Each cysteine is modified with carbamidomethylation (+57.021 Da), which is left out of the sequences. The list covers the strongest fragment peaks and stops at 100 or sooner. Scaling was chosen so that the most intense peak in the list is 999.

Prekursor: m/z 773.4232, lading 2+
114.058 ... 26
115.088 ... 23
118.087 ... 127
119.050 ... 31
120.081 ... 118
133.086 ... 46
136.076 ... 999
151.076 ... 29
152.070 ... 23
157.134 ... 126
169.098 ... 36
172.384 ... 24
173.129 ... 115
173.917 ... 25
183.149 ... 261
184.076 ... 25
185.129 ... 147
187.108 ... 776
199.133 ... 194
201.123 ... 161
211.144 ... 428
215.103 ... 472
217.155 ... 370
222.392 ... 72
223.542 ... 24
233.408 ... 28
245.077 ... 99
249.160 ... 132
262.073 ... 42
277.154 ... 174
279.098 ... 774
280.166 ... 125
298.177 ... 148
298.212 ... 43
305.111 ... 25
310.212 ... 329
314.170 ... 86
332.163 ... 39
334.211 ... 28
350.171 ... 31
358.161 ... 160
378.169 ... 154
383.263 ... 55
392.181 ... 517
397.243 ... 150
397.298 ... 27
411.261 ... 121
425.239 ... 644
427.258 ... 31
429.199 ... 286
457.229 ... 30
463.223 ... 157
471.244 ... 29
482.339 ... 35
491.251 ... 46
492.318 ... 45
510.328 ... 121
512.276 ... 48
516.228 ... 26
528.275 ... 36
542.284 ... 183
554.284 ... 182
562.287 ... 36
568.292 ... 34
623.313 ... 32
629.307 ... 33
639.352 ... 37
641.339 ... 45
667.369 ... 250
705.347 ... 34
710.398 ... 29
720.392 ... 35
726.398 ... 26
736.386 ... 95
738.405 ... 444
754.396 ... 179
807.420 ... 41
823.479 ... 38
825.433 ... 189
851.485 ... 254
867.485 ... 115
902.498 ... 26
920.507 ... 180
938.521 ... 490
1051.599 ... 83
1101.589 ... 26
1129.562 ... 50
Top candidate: LSPLVDELALYDVV
Reliability: confident, 99%
Modified residues: none | Mass error: -1.2 ppm | Matched intensity: 52% | Cleavages seen: 10 of 13 | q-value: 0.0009 | Measured neutral mass: 1544.832 Da | Specificity: one end was not made by the enzyme
Peak identities:
* 118.087 = y1
* 136.076 = immonium Y
* 173.129 = a2
* 201.123 = b2
* 217.155 = y2
* 280.166 = b3-H2O
* 298.177 = b3
* 298.212 = int. LAL
* 310.212 = int. PLV
* 314.170 = y3-H2O
* 358.161 = int. DEL
* 378.169 = int. YDV
* 383.263 = a4
* 392.181 = int. LYD
* 397.243 = int. SPLV
* 411.261 = b4
* 425.239 = int. PLVD
* 427.258 = int. ELAL
* 429.199 = int. DELA
* 457.229 = int. LVDE
* 463.223 = int. ALYD
* 491.251 = int. LYDV
* 492.318 = b5-H2O
* 510.328 = b5
* 554.284 = int. PLVDE
* 667.369 = int. PLVDEL
* 736.386 = b7-H2O
* 754.396 = b7
* 867.485 = b8
* 920.507 = b9-H2O
* 938.521 = b9
* 1051.599 = b10

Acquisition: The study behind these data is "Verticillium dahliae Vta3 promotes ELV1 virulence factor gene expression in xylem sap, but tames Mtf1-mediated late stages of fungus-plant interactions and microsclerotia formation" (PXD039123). Organism of origin: Verticillium dahliae JR2. The digest was prepared with trypsin. Spectra were acquired on Q Exactive HF. Note that fragments of known charge are reported as if singly charged.